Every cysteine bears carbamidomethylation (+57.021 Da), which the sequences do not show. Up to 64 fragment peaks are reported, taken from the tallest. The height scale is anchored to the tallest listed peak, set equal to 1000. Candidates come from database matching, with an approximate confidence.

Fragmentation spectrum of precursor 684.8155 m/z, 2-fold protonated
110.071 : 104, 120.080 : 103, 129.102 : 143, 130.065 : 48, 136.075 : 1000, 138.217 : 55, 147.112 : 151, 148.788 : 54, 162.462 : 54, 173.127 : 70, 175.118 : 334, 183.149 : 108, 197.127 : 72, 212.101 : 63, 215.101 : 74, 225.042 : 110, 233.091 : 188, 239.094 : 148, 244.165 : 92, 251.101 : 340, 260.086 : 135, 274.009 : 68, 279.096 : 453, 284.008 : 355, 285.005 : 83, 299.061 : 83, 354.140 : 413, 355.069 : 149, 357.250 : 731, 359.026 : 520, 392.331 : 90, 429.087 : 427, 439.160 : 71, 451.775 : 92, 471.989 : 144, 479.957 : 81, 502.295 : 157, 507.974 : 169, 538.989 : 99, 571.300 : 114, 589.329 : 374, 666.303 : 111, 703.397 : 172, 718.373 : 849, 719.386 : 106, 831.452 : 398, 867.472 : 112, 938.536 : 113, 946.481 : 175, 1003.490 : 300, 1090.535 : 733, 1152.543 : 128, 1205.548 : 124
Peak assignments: 175.118 y1 +R | 502.295 y4 +LVD | 589.329 y5 +S | 718.373 y6 +E | 831.452 y7 +I | 946.481 y8 +D | 1003.490 y9 +G | 1090.535 y10 +S | 1205.548 y11 +D | 279.096 b2 +YD | 251.101 a2 | 215.101 int VD | 260.086 int DSG | 136.075 immonium Y
Candidate peptides:
* YDSGDIESLVDR - 0.99
Modified residues: none; Precursor error: -3.0 ppm; Intensity explained: 48%; From protein: Kinesin-like protein KIF1B (KIF1B, O60333); Residues: 1566-1577; Taxon: Homo sapiens; Observed mass: 1367.616 Da

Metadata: Source species: Homo sapiens. The data were collected using HCD fragmentation.